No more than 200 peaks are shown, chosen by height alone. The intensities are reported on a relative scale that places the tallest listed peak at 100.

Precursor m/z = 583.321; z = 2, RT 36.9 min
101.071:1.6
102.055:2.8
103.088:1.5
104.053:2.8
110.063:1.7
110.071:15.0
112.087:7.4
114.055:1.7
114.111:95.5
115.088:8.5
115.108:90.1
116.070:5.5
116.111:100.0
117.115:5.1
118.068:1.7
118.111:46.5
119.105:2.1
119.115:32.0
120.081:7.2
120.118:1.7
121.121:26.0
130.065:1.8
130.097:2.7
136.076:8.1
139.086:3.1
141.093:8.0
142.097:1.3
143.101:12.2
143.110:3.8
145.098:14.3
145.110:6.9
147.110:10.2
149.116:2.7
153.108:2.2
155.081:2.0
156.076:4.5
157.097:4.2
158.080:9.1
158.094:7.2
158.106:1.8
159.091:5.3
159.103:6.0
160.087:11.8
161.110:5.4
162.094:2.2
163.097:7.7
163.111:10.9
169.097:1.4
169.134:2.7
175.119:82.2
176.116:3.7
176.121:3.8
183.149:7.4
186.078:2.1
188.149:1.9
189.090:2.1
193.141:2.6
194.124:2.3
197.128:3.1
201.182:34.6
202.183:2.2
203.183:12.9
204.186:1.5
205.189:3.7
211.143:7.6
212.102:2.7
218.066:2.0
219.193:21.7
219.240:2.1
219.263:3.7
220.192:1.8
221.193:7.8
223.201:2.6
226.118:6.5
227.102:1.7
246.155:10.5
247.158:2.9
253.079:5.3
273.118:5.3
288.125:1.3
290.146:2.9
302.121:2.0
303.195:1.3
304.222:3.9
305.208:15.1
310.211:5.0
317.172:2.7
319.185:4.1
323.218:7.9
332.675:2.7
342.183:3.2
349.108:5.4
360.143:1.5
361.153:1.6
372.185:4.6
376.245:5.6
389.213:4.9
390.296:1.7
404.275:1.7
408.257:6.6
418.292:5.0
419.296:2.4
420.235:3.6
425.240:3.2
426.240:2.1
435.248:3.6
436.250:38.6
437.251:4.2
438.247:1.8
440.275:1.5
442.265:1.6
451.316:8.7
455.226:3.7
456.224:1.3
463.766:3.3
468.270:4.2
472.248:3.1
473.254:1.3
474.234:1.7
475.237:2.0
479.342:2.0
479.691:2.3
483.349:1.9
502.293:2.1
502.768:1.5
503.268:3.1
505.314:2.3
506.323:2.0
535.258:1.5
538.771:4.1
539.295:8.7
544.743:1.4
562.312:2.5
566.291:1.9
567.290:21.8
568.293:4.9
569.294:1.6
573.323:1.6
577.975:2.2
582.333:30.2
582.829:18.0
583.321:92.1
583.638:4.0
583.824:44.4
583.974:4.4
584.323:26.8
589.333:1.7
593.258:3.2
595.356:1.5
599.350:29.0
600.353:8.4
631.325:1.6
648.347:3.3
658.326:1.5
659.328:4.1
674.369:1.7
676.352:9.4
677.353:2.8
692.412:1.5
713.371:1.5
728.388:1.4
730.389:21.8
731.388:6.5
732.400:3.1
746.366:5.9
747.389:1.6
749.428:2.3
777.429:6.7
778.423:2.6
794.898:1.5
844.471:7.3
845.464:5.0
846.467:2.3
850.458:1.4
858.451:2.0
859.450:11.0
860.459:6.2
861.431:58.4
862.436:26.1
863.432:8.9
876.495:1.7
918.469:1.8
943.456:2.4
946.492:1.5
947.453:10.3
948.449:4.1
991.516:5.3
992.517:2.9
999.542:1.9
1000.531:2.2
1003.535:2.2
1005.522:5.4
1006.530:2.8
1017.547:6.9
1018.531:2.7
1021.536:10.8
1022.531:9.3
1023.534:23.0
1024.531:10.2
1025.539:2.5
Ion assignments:
y(1) 175.119
y(2) 290.146
y(3) 389.213
y(4) 502.293
y(5) 599.350
y(6) 730.389
b(1) 436.250
b(2) 567.290
b(4) 777.429
b(5) 876.495
b(6) 991.516
y(1)-NH3 158.094
y(2)-NH3 273.118
y(3)-NH3 372.185
y(6)-NH3 713.371
a(1) 408.257
a(2) 539.295
a(4) 749.428
precursor(2+) 583.321
int PIV 310.211
int MPI 342.183
int PIVD 425.240
imm(M) 104.053
imm(R-NH3) 112.087
tag reporter 114.111
tag reporter 115.108
tag reporter 116.111
tag reporter 117.115
tag reporter 118.111
tag reporter 119.105
tag reporter 119.115
tag reporter 120.118
tag reporter 121.121
y(1) iso1 176.121
b(1) iso1 437.251
b(2) iso1 568.293
b(2) iso2 569.294
precursor(2+) iso1 583.824
precursor(2+) iso2 584.323
y(5) iso1 600.353
y(6) iso1 731.388
b(6) iso1 992.517
Peptide call: [+304.2054]-MMPIVDR (prob. 0.90)
Molecular formula: C43[13C]7H88N13[15N]O13S2 | Monoisotopic mass: 1164.6302 Da | Intensity explained: 51% | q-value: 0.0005 | Source protein: Putative eukaryotic peptide chain release factor GTP-binding subunit ERF3A isoform X1 (C7M84_010754, A0A3R7NZ83) | Protein positions: 136-142 | Neutral mass: 1164.627 Da | Termini: one end was not made by the enzyme

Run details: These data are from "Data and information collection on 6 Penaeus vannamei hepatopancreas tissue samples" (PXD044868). organism=Penaeus vannamei. Sample details: material: hepatopancreas; treatment: white spot syndrome virus infection; time: 12 h post infection. Digestion: trypsin. The mass spectrometer used for acquisition was Q Exactive HF.